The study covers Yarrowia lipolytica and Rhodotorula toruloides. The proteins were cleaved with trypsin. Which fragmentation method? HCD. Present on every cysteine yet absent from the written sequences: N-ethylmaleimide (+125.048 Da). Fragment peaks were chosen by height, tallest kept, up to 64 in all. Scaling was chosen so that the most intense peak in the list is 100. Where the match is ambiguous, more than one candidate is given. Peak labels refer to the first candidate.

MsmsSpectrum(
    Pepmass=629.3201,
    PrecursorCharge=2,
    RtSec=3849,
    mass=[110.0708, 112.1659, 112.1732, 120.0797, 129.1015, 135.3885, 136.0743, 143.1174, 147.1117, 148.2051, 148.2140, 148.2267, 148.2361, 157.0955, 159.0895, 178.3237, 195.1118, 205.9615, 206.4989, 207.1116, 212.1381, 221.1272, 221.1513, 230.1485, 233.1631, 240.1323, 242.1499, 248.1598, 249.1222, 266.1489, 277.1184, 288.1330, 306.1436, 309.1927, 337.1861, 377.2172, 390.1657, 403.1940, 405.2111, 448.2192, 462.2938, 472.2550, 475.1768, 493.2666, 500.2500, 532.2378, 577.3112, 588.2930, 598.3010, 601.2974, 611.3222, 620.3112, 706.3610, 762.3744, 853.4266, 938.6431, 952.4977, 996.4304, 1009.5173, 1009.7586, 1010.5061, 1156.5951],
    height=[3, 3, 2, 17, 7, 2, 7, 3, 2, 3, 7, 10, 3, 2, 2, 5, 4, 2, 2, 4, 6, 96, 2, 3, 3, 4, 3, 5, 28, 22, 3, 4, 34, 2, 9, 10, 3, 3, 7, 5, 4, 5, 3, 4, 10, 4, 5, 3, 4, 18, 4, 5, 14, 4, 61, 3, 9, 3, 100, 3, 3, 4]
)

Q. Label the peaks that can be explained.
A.
1009.5173,y9
221.1272,a2
853.4266,y7
306.1436,b3
249.1222,b2
120.0797,imm. F
706.3610,y6
377.2172,a4
952.4977,y8
405.2111,b4
129.1015,y1-H2O
577.3112,y5
248.1598,y2
620.3112,precursor-H2O²⁺
462.2938,y4
288.1330,b3-H2O
1156.5951,y10
277.1184,internal-FE
230.1485,y2-H2O
147.1117,y1
157.0955,internal-GV

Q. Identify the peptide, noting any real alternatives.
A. TFGVFEDTITK
Chance of being right: 99%

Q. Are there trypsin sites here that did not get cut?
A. None.

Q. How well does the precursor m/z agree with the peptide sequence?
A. Expected m/z 629.3217; deviation -2.6 ppm.

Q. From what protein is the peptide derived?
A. glycine dehydrogenase (aminomethyl-transferring) (Rt10032_c09g3823, A0A511KIS4, Rhodotorula toruloides), residues 754 to 764 (other genes whose proteins hold it: 2).

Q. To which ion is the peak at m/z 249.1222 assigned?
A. The peak at m/z 249.1222 is the ion b2, which here means the first 2 residues (TF), charge 1+.